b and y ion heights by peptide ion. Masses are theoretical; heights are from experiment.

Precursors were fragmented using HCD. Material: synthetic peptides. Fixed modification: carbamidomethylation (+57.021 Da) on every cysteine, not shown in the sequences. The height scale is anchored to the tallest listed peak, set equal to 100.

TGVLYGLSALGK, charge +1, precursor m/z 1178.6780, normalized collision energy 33
147.113	5 = y1+
159.076	8 = b2+
204.134	39 = y2+
258.145	81 = b3+
317.218	37 = y3+
371.229	45 = b4+
388.255	32 = y4+
475.287	100 = y5+
534.292	22 = b5+
588.372	32 = y6+
591.314	38 = b6+
645.393	89 = y7+
704.398	29 = b7+
791.430	19 = b8+
808.456	63 = y8+
862.467	23 = b9+
921.540	32 = y9+
975.551	10 = b10+
1032.572	7 = b11+
1077.630	4 = y11+

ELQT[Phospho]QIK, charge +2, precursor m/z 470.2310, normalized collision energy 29
147.113	100 = y1+
243.134	39 = b2+
260.197	63 = y2+
349.168	20 = y5++
388.255	20 = y3+
569.269	15 = y4+
697.328	26 = y5+

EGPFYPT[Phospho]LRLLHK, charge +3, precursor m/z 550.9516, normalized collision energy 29
147.113	20 = y1+
187.071	8 = b2+
284.172	9 = y2+
390.266	26 = y6++
510.340	4 = y4+
529.300	100 = y8++
610.831	87 = y9++
684.365	40 = y10++
732.892	23 = y11++
761.403	7 = y12++
779.525	7 = y6+
1057.592	9 = y8+

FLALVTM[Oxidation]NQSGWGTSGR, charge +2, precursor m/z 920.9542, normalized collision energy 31
175.119	10 = y1+
232.140	10 = y2+
261.160	60 = b2+
319.172	15 = y3+
332.197	100 = b3+
420.220	8 = y4+
445.281	23 = b4+
477.242	40 = y5+
525.242	3 = y10++
649.283	7 = y12++
663.321	13 = y6+
720.342	27 = y7+
807.374	43 = y8+
935.433	15 = y9+
1049.476	38 = y10+
1196.511	19 = y11+
1297.559	67 = y12+
1396.627	28 = y13+
1509.711	7 = y14+
1580.749	6 = y15+

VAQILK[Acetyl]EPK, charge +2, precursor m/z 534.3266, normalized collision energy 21
147.113	1 = y1+
171.113	31 = b2+
244.166	22 = y2+
299.171	70 = b3+
328.703	3 = y5++
373.208	24 = y3+
412.255	31 = b4+
449.274	100 = y7++
484.792	29 = y8++
525.340	24 = b5+
543.314	55 = y4+
656.398	85 = y5+
695.445	15 = b6+
769.482	78 = y6+
824.488	10 = b7+
897.540	39 = y7+
968.578	13 = y8+

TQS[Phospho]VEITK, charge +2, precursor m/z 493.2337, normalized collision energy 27
147.113	32 = y1+
230.114	81 = b2+
248.160	50 = y2+
361.245	26 = y3+
397.112	7 = b3+
442.710	31 = y7++
490.287	35 = y4+
589.356	33 = y5+
625.223	9 = b5+
756.354	100 = y6+
839.355	2 = b7+
884.412	3 = y7+

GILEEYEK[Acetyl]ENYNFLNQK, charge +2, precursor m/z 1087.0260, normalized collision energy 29
147.113	11 = y1+
171.113	20 = b2+
284.197	41 = b3+
389.214	100 = y3+
413.239	17 = b4+
502.298	69 = y4+
649.367	51 = y5+
705.345	21 = b6+
763.410	39 = y6+
926.473	25 = y7+
1040.516	58 = y8+
1133.536	16 = b9+
1169.559	49 = y9+
1339.664	23 = y10+
1468.707	43 = y11+

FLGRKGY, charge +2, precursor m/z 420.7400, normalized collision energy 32
182.081	7 = y1+
239.103	2 = y2+
261.160	3 = b2+
290.664	1 = y5++
330.203	1 = b6++
347.206	21 = y6++
367.198	5 = y3+
523.299	2 = y4+
580.320	100 = y5+
602.377	3 = b5+
659.399	1 = b6+
693.404	48 = y6+

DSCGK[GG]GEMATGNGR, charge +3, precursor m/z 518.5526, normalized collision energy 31
175.119	5 = y1+
203.066	13 = b2+
232.140	3 = y2+
252.630	13 = y5++
346.183	7 = y3+
363.097	6 = b3+
403.205	67 = y4+
424.664	3 = b7++
490.184	3 = b8++
504.252	100 = y5+
567.770	9 = y10++
575.290	76 = y6+
596.280	11 = y11++
662.256	5 = b5+
676.296	12 = y12++
706.330	28 = y7+
848.320	17 = b7+
892.394	19 = y9+
979.361	7 = b8+

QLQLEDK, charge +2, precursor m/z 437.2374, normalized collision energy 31
147.113	52 = y1+
242.150	25 = b2+
262.140	100 = y2+
370.208	4 = b3+
391.182	38 = y3+
504.266	62 = y4+
632.325	30 = y5+
727.362	5 = b6+
745.409	9 = y6+

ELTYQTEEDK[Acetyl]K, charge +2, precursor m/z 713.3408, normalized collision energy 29
147.113	9 = y1+
243.134	29 = b2+
317.218	38 = y2+
344.182	21 = b3+
432.245	18 = y3+
460.222	5 = y7++
507.245	2 = b4+
541.754	8 = y8++
561.288	21 = y4+
592.278	6 = y9++
635.304	2 = b5+
648.820	1 = y10++
690.330	30 = y5+
791.378	100 = y6+
919.437	55 = y7+
1082.500	53 = y8+
1183.548	52 = y9+

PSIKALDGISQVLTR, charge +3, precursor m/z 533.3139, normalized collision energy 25
175.119	8 = y1+
185.092	8 = b2+
244.663	4 = y4++
276.167	23 = y2+
298.176	4 = b3+
305.700	4 = b6++
308.692	9 = y5++
352.208	49 = y6++
363.213	15 = b7++
389.251	85 = y3+
391.724	15 = b8++
408.751	2 = y7++
426.271	4 = b4+
448.266	43 = b9++
488.319	92 = y4+
491.782	25 = b10++
497.308	4 = b5+
555.811	26 = b11++
605.346	11 = b12++
610.392	6 = b6+
616.378	42 = y5+
650.883	4 = y12++
703.410	100 = y6+
707.425	8 = y13++
725.419	8 = b7+
750.941	13 = y14++
782.441	32 = b8+
873.515	6 = y8+
895.525	26 = b9+
982.557	6 = b10+
988.542	2 = y9+
1110.615	4 = b11+

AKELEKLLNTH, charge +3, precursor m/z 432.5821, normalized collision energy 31
156.077	100 = y1+
200.139	15 = b2+
242.629	2 = y4++
257.124	20 = y2+
299.171	7 = y5++
329.182	10 = b3+
363.219	9 = y6++
371.167	26 = y3+
406.747	5 = b7++
427.740	6 = y7++
442.266	7 = b4+
463.289	1 = b8++
484.251	48 = y4+
548.803	46 = y9++
571.309	8 = b5+
597.336	30 = y5+
612.851	11 = y10++
699.404	6 = b6+
725.430	11 = y6+
812.488	3 = b7+
854.473	8 = y7+
967.557	2 = y8+